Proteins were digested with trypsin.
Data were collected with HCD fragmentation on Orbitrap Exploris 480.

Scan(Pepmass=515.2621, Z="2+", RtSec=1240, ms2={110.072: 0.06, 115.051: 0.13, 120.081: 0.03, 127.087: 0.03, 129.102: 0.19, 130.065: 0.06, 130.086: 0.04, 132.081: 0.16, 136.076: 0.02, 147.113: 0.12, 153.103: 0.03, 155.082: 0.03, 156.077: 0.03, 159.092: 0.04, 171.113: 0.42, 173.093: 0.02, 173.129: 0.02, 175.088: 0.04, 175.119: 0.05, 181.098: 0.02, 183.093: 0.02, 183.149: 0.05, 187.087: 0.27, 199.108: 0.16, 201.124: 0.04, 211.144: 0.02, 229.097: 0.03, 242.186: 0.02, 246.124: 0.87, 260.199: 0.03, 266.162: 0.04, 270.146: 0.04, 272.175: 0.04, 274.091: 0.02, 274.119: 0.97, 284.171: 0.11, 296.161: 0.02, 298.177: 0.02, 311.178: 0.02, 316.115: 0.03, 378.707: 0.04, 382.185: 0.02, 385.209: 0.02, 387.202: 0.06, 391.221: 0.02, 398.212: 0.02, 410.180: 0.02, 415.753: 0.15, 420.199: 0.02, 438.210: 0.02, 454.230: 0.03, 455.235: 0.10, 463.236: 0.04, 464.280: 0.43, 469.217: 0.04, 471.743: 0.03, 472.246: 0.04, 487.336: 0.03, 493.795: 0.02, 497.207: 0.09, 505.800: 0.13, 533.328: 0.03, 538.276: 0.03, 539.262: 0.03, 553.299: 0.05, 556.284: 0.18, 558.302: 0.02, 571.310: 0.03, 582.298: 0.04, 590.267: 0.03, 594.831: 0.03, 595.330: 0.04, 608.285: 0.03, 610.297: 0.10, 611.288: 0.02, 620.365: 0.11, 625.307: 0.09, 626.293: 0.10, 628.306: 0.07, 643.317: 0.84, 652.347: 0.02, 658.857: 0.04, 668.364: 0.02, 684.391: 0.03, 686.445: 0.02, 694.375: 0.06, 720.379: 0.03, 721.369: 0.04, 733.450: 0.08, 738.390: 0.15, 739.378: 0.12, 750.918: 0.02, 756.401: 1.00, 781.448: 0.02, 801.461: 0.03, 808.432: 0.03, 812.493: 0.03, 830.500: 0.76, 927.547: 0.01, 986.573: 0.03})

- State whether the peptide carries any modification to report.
  None.

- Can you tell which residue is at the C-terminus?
  Lysine [K].

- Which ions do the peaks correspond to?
  - 110.07: imm(H)
- 129.10: y1-H2O
- 130.09: y1-NH3
- 147.11: y1
- 159.09: imm(W)
- 173.13: internal-LS-CO
- 201.12: internal-LS
- 246.12: a2
- 266.16: y2-H2O
- 274.12: b2
- 284.17: y2
- 378.71: y7++
- 387.20: b3
- 398.21: y3
- 410.18: internal-TGNH
- 438.21: y4-NH3
- 455.24: y4
- 471.74: y8++
- 538.28: y5-H2O
- 539.26: y5-NH3
- 556.28: y5
- 625.31: y6-H2O
- 626.29: y6-NH3
- 643.32: y6
- 738.39: y7-H2O
- 739.38: y7-NH3
- 756.40: y7

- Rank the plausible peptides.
  SWLSTGNHK - near certain, 99%

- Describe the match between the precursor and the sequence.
  Calculated m/z 515.2592 implies an error of +5.5 ppm.

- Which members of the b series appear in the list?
  b2 and b3.

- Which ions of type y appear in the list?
  y1, y2, y3, y4, y5, y6, y7 and y8.

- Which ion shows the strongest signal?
  m/z 756.401 corresponds to y7, i.e. the last 7 residues (LSTGNHK), charge 1+.